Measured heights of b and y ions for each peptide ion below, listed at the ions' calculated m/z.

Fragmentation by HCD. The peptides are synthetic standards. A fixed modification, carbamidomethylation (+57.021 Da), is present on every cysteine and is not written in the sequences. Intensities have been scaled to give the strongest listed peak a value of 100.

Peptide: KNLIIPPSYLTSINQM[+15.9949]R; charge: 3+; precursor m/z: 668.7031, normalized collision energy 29
1228.60:6 y10
1026.60:40 b9
978.50:14 y8
865.42:62 y7
863.53:26 b8
764.37:52 y6
711.86:38 y12 2+
677.34:28 y5
582.40:100 b5
564.26:50 y4
469.31:22 b4
450.21:8 y3
433.21:10 y7 2+
432.27:4 b8 2+
382.69:6 y6 2+
356.23:10 b3
340.23:6 b6 2+
322.15:4 y2
175.12:32 y1

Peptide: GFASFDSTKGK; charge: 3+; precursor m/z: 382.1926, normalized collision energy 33
869.44:9 y8
782.40:24 y7
635.34:100 y6
520.31:60 y5
471.22:5 b9 2+
470.74:2 y9 2+
435.22:14 y8 2+
433.28:17 y4
391.71:18 y7 2+
332.23:27 y3
318.17:3 y6 2+
276.13:2 b3
260.66:3 y5 2+
205.10:35 b2
204.13:24 y2
147.11:7 y1

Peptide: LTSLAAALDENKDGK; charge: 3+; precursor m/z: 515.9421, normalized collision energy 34
1244.65:2 y12
1131.56:50 y11
1060.53:62 y10
989.49:84 y9
918.45:81 y8
805.37:100 y7
716.87:11 y14 2+
690.34:45 y6
666.34:19 y13 2+
622.83:12 y12 2+
566.29:54 y11 2+
561.30:29 y5
530.77:37 y10 2+
495.25:32 y9 2+
459.73:17 y8 2+
447.26:18 y4
403.19:8 y7 2+
345.67:1 y6 2+
319.16:23 y3
302.17:17 b3
215.14:49 b2
204.13:64 y2
147.11:9 y1

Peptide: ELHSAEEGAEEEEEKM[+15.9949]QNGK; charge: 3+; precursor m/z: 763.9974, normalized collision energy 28
1108.49:13 y9
1053.45:13 b10
1024.43:13 y18 2+
955.90:100 y17 2+
924.41:40 b9
912.38:47 y16 2+
876.87:13 y15 2+
812.34:7 y14 2+
747.82:27 y13 2+
554.75:13 y9 2+
490.23:13 y8 2+
467.22:27 b4
380.19:73 b3
361.19:7 y6 2+
204.13:40 y2
147.11:7 y1

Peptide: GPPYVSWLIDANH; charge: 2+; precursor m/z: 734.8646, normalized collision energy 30
1314.65:67 y11
1217.59:14 y10
1054.53:28 y9
955.46:77 y8
900.46:6 b8
868.43:29 y7
706.35:20 y12 2+
682.35:37 y6
657.83:6 y11 2+
601.30:5 b6
569.27:44 y5
514.27:52 b5
456.18:40 y4
415.20:38 b4
341.16:19 y3
270.12:31 y2
252.13:44 b3
156.08:35 y1
155.08:100 b2

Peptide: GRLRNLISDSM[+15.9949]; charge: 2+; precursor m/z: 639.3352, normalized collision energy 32
556.81:7 b10 2+
513.30:100 b9 2+
483.32:2 b4
455.78:3 b8 2+
455.14:3 y4
412.27:4 b7 2+
355.72:3 b6 2+
299.18:2 b5 2+
253.09:7 y2
214.13:2 b2
166.05:7 y1